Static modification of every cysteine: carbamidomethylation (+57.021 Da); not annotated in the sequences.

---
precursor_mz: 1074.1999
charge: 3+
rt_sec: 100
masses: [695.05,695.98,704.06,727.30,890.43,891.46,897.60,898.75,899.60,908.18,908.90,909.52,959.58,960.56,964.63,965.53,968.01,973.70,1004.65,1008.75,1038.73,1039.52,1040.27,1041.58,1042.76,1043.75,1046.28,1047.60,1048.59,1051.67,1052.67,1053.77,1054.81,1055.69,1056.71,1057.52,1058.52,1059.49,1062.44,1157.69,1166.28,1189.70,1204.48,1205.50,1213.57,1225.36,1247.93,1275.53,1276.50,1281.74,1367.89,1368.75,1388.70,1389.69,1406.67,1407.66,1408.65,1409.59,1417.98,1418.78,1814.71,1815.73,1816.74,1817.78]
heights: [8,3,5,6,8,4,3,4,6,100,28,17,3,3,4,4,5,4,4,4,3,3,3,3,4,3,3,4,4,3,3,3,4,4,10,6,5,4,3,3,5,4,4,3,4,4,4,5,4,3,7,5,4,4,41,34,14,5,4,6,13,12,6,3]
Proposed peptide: VGTGATGDIATVHLLPPTLMAQWYFGDSSSK (0.90)
Monoisotopic mass: 3219.5911 Da
Precursor mass error: -4.1 ppm
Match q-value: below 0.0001
Precursor neutral mass: 3219.578 Da
Identified fragments: y7 727.30, y8 890.43, y8 M+1 891.46, b19²⁺ or y16²⁺ 908.18, b20²⁺ 973.70, b23²⁺ 1166.28, y21²⁺ 1189.70, y10 1204.48, y10 M+1 1205.50, y22²⁺ 1225.36, y11 1275.53, y11 M+1 1276.50, y23²⁺ 1281.74, y25²⁺ 1367.89, y12 or b15 1406.67, y16 1814.71, y16 M+1 1815.73

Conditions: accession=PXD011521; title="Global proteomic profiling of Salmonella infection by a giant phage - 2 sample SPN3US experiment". Proteolytic enzyme: trypsin. Acquired on LTQ Orbitrap Velos. Fragment masses are of low resolution, good to about 0.5 m/z.